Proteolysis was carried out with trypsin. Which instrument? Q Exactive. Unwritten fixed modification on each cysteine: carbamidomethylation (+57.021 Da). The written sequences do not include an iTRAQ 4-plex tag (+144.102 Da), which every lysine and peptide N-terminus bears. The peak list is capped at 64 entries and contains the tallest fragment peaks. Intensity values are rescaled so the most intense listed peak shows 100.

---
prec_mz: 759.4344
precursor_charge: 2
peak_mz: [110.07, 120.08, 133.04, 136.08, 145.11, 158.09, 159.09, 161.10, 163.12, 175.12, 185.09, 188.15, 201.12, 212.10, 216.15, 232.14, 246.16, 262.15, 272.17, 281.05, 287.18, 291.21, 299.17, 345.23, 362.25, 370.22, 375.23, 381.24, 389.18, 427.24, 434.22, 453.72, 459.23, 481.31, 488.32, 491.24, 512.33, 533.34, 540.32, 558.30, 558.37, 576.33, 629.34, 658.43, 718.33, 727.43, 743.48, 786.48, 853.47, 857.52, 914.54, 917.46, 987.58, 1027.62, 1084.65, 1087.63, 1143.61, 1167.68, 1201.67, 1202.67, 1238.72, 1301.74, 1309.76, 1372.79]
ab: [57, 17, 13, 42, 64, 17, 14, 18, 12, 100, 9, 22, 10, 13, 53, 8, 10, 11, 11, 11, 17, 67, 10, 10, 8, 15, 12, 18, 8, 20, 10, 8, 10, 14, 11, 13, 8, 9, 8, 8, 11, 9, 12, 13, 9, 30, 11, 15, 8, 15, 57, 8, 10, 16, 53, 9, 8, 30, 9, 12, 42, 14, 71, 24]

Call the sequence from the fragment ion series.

A neutral mass of 1516.854 Da follows from the precursor at m/z 759.4344 with charge 2+.

The y series is read from the C-terminus and starts from water plus a proton (19.018):
y1 175.12: +156.10 = R
y2 262.15: +87.03 = S
y3 375.23: +113.08 = L/I
y4 488.32: +113.09 = L/I
y6 658.43: +170.11 = possibly A + V, or G + L/I
y7 786.48: +128.05 = Q
y8 857.52: +71.04 = A
y9 914.54: +57.02 = G
y10 1027.62: +113.08 = L/I
y11 1084.65: +57.03 = G
Mass difference, last y ion to MH+: 433.21 = residues left unassigned

b ions read from the N-terminal end; the starting point is a proton (1.007):
b1 216.15: +215.14 = A with the terminal +144.10
b2 287.18: +71.03 = A
b3 434.22: +147.04 = M(+15.99)
b4 491.24: +57.02 = G
b? 917.46: +426.22 = residues left unassigned

Joining the ladders at b 917.46 and y 658.43: 57.02 = G
Joining the ladders at b 917.46 and y 488.32: 113.09 = L/I

It matches AAM[Oxidation]GLGAQGLILSR, which is 1516.852 Da by calculation. Note that the steps do not separate L from I.

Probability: 0.99
Ions assigned: y1 (175.12); intact tag (145.11); y9 (914.54); b1 (216.15); y11 (1084.65); b12-H2O (1238.72); y12-CH4SO (1167.68); precursor-CH4SO++ (727.43); a1 (188.15); b4-CH4SO (427.24); y1-NH3 (158.09); b2 (287.18); y10 (1027.62); y7 (786.48); b3-CH4SO (370.22); y8 (857.52); b4 (491.24); y6 (658.43); y3 (375.23); y4 (488.32); y2 (262.15); b3 (434.22); int QGL (299.17); b9-CH4SO (853.47); b9 (917.46)